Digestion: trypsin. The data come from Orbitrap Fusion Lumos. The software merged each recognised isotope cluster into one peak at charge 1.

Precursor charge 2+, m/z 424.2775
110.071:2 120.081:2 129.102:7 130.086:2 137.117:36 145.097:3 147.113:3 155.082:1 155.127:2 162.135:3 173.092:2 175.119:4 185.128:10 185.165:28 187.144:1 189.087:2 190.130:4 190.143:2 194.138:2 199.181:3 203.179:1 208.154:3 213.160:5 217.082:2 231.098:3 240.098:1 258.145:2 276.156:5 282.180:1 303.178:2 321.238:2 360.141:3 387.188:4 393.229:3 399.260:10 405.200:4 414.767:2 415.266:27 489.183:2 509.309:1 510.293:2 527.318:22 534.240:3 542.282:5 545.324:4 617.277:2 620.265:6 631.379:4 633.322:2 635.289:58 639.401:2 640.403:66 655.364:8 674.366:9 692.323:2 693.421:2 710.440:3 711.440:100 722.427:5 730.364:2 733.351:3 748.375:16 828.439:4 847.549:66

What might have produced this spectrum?
1. K[Label:13C(6)15N(2)]ALQTLR[Label:13C(6)15N(4)] (confidence 0.99)

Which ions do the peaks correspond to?
711.440 = y6, 640.403 = y5, 847.549 = prec, 527.318 = y4, 399.260 = y3, 185.128 = y1, 208.154 = b2, 510.293 = y4-17, 190.143 = b2-18, 321.238 = b3, 509.309 = y4-18

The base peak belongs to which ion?
The peak at m/z 711.440 belongs to y6, i.e. the last 6 residues (ALQTLR), charge 1+.

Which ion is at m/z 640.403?
The peak at m/z 640.403 comes from y5, that is, the last 5 residues (LQTLR), charge 1+.

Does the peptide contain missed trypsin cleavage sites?
No missed sites.